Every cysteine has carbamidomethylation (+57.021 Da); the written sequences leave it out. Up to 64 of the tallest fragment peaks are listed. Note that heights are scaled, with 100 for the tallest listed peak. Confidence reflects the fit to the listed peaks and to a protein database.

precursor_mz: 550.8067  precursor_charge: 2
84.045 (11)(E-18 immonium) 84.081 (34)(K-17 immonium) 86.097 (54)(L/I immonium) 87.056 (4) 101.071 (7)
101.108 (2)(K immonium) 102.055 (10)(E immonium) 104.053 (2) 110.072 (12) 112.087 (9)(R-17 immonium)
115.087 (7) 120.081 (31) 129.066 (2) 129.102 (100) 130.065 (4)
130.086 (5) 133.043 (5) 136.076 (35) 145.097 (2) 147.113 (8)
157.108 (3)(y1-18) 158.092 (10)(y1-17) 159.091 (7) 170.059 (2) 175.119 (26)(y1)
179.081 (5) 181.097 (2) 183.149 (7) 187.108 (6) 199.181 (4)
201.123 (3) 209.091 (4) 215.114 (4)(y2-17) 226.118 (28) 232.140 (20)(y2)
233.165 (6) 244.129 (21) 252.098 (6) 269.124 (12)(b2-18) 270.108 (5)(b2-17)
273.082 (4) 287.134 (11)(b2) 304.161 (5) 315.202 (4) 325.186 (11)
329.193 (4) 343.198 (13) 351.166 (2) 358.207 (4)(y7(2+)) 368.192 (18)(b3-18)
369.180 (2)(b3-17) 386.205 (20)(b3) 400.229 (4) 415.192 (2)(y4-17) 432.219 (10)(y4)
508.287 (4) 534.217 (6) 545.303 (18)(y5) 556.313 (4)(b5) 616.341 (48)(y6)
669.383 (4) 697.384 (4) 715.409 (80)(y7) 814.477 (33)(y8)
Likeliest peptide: [+43.0058]-DKVVALAEGR, 99%
Modified residues: carbamylation on the N-terminus
Monoisotopic mass: 1099.5986 Da
Intensity explained: 54%
Bond coverage: 7 of 9
Protein match: ADP-ribosylation factor GTPase-activating protein 1 (ARFGAP1, Q8N6T3)
Position in protein: 113-122
Protein's organism: Homo sapiens
Precursor neutral mass: 1099.599 Da
Order not shown by the fragments: D1-K2, A7-E8

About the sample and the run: Sampled organism(s): Homo sapiens. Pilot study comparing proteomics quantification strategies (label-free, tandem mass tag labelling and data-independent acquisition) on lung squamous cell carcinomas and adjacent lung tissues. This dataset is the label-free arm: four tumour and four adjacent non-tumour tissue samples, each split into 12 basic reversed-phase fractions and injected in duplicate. Experimental condition: material: lung tissue; clinical group: lung squamous cell carcinoma tumor; method: label-free LC-MS/MS, Q Exactive, basic reversed-phase fractionation; fraction: bRPLC fraction 03. Protease: trypsin. The fragments were produced by HCD.